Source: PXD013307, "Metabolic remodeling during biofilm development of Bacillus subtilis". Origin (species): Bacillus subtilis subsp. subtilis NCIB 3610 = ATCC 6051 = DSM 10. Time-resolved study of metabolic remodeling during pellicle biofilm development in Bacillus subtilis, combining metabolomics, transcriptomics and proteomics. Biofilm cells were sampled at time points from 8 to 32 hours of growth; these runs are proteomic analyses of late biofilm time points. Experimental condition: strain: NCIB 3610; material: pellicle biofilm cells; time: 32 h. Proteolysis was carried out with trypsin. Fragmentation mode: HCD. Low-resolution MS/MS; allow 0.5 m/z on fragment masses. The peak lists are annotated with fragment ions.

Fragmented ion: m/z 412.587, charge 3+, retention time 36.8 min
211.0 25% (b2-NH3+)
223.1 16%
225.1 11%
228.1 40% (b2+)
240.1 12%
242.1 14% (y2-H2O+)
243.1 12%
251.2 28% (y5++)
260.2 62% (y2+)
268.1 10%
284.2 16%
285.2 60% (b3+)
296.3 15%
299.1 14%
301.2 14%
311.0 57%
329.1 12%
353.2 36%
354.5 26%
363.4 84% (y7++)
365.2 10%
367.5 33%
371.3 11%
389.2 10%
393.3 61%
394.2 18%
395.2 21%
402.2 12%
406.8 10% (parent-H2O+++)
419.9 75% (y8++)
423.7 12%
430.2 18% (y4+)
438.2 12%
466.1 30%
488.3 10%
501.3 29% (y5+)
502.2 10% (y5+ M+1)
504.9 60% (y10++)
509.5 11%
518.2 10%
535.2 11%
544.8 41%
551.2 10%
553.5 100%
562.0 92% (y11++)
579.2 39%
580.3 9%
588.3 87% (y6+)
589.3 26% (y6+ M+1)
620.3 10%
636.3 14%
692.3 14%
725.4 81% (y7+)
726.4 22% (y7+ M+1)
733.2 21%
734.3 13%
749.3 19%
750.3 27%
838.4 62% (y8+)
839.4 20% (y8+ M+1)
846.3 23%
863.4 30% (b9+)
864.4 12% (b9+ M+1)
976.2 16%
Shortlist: {"LNGILHSAGIIK": "99%"}
Modifications: none
Chemical formula: C56H98N16O15
Theoretical neutral mass: 1234.7398 Da
Bonds covered: 10 of 11
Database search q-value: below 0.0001
Precursor neutral mass: 1234.739 Da